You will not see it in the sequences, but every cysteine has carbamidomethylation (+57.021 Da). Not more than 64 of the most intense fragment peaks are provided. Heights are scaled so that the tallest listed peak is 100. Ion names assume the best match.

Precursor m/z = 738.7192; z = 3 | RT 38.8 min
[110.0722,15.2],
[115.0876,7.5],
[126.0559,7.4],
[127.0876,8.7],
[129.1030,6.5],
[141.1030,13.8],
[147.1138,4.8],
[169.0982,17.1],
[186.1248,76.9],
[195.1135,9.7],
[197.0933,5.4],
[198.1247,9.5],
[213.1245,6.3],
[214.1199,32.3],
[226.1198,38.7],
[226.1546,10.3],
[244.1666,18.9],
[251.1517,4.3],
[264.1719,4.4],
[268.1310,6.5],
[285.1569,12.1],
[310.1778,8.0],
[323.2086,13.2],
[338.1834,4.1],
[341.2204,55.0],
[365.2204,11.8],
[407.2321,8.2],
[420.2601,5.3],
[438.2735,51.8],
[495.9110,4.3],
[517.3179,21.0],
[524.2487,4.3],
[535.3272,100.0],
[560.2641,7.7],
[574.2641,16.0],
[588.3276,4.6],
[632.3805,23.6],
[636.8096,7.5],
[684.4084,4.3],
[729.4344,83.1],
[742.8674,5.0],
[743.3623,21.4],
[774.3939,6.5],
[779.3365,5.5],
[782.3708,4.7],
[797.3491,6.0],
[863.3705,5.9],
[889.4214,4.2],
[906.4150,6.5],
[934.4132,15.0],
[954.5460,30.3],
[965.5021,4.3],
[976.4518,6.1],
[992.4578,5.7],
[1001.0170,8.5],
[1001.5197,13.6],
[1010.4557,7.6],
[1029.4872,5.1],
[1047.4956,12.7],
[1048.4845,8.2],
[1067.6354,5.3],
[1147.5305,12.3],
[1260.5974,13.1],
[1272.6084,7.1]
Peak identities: 535.3272 = y5, 729.4344 = y7, 186.1248 = a2, 341.2204 = y3, 438.2735 = y4, 226.1198 = PQ internal, 214.1199 = b2, 954.5460 = y9, 632.3805 = y6, 743.3623 = b14²⁺, 244.1666 = y2, 574.2641 = b11²⁺, 110.0722 = immonium H, 1001.5197 = y19²⁺+i, 323.2086 = y3-H2O, 1260.5974 = b12, 285.1569 = b3, 365.2204 = y7²⁺, 226.1546 = y2-H2O, 195.1135 = PP internal, 198.1247 = PQ-CO internal, 1001.0170 = y19²⁺, 1010.4557 = b10, 268.1310 = b3-NH3, 129.1030 = y1-H2O, 992.4578 = b10-H2O, 197.0933 = b2-NH3, 1067.6354 = y10, 420.2601 = y4-H2O, 147.1138 = y1, 965.5021 = y18²⁺, 251.1517 = LH internal, 338.1834 = HSL internal
Call: NVASDAN[Deamidated]HSLHLPQPPPPPPK, very strong, 99%
Chemical formula: C99H152N28O30; Calculated monoisotopic mass: 2213.1229 Da; Error: +5.8 ppm; Explained intensity: 75%; Taxon: Homo sapiens; Order not shown by the fragments: N1-V2, S4-L10, P13-Q14

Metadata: The material is from Homo sapiens. Cleaved with trypsin. The peptide ions were fragmented by HCD.